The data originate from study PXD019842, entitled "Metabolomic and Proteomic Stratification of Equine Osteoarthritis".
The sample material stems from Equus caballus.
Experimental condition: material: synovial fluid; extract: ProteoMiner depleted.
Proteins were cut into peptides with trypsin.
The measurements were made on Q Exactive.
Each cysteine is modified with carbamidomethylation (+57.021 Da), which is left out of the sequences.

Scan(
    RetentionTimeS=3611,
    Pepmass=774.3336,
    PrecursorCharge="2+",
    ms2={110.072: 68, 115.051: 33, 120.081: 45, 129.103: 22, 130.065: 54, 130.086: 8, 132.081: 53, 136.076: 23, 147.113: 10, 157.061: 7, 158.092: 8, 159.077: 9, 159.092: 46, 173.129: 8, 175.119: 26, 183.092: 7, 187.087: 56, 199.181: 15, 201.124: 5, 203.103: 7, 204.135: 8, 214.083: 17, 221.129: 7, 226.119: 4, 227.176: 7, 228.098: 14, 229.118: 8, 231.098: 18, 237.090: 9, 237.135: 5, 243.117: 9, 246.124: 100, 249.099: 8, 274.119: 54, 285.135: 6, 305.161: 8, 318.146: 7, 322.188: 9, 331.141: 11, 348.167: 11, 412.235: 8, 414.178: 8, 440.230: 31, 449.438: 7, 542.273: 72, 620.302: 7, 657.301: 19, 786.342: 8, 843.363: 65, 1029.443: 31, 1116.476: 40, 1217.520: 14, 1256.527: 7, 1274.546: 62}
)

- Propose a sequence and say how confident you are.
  {"SWGTSWGEDGYFR": 0.99}

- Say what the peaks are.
  imm(F) = 120.08, imm(Y) = 136.08, y1-NH3+ = 158.09, int. GT = 159.08, imm(W) = 159.09, y1+ = 175.12, a2+ = 246.12, b2+ = 274.12, y2-NH3+ = 305.16, y2+ = 322.19, b3+ = 331.14, b4-H2O+ = 414.18, y4+ = 542.27, y5+ = 657.30, y6+ = 786.34, y7+ = 843.36, y8+ = 1029.44, y9+ = 1116.48, y10+ = 1217.52, y11-H2O+ = 1256.53, y11+ = 1274.55